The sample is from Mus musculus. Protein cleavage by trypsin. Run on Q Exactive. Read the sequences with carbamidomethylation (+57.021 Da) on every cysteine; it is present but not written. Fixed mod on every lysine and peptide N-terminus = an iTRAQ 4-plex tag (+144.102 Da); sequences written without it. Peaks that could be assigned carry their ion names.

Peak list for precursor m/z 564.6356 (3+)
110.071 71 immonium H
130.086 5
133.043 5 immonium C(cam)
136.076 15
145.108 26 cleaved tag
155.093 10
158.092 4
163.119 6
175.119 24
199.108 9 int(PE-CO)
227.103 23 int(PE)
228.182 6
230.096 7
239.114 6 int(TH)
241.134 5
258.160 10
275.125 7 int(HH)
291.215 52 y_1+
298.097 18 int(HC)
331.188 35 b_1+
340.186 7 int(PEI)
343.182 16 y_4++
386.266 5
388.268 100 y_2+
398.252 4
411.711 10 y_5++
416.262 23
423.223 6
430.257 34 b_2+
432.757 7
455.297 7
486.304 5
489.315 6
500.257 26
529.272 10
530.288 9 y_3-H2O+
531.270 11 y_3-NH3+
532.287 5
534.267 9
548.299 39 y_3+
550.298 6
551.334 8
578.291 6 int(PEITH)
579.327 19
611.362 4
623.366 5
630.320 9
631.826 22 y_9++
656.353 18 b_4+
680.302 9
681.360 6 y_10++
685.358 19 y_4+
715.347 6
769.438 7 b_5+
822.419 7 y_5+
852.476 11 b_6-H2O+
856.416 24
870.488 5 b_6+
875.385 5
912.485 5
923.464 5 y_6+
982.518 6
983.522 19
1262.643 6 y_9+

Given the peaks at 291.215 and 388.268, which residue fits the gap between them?
Difference 97.053, in line with proline (P) (residue mass 97.053).

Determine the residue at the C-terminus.
K (lysine).

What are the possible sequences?
WVPEITHHCPK
Conf.: 0.99

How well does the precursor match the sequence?
The calculated value is m/z 564.6358, and the resulting error is -0.4 ppm.

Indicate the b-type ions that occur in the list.
b1, b2, b4, b5 and b6.

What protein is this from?
Cell division control protein 42 homolog (Cdc42, P60766), residues 97 to 107.

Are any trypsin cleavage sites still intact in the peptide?
Count: 0.